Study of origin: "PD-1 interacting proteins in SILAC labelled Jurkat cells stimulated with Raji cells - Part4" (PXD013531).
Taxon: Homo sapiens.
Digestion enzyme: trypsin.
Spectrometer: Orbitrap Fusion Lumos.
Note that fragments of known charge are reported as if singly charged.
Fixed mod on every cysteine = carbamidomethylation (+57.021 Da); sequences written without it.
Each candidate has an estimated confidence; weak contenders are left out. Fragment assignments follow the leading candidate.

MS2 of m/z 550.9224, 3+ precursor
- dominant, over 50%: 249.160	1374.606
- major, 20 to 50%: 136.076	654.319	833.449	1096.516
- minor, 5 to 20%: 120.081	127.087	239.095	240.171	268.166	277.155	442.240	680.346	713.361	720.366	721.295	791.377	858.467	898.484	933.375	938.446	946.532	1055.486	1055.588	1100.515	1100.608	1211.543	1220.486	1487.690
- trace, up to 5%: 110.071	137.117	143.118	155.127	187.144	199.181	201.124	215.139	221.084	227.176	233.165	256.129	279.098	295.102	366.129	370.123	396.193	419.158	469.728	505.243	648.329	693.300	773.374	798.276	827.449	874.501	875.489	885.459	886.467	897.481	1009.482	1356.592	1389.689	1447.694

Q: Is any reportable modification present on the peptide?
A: Yes, list a heavy SILAC label on K14.

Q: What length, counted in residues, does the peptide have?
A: Number of residues: 14.

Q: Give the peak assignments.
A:
y1: 155.127
y4: 442.240
y6: 654.319
y7: 791.377
y7 2+: 396.193
y8: 938.446
y8 2+: 469.728
y9: 1009.482
y9 2+: 505.243
y10: 1096.516
y11: 1211.543
y12: 1374.606
y13: 1487.690
b2: 277.155
y1-H2O: 137.117
y7-H2O: 773.374
y12-H2O: 1356.592
a2: 249.160
internal-YD: 279.098
internal-YDS: 366.129
immonium H: 110.071
immonium F: 120.081
immonium Y: 136.076

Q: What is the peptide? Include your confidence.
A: YIYDSAFHPDTGEK[Label:13C(6)15N(2)]
Certainty: secure

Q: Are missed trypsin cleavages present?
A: No missed cleavages.

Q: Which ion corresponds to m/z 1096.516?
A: m/z 1096.516 corresponds to y10, i.e. the last 10 residues (SAFHPDTGEK), charge 1+.

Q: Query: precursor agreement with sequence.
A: Calculated m/z 550.9224 implies an error of 0.0 ppm.

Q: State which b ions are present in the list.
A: b2.